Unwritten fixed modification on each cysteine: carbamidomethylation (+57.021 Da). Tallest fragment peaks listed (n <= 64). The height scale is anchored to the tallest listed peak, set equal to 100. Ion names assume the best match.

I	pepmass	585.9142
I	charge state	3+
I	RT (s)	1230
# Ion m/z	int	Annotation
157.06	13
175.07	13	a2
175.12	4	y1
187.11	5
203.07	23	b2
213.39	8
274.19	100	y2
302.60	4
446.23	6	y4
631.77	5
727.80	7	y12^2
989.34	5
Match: SDVQDM(+15.99)RDM(+15.99)AEGDVR (0.90)
Mods: oxidation on M6 and oxidation on M9
Monoisotopic mass: 1754.7200 Da
Mass error: +0.5 ppm
Intensity explained: 80%
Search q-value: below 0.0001
Residues the ladder does not order: S1-D2, Q4-E11, G12-D13

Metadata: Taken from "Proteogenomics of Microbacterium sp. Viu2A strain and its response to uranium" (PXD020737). The biological source of the sample is Microbacterium sp. Sample details: strain: Viu2A. Enzyme: trypsin. Mass spectrometer: Q Exactive HF.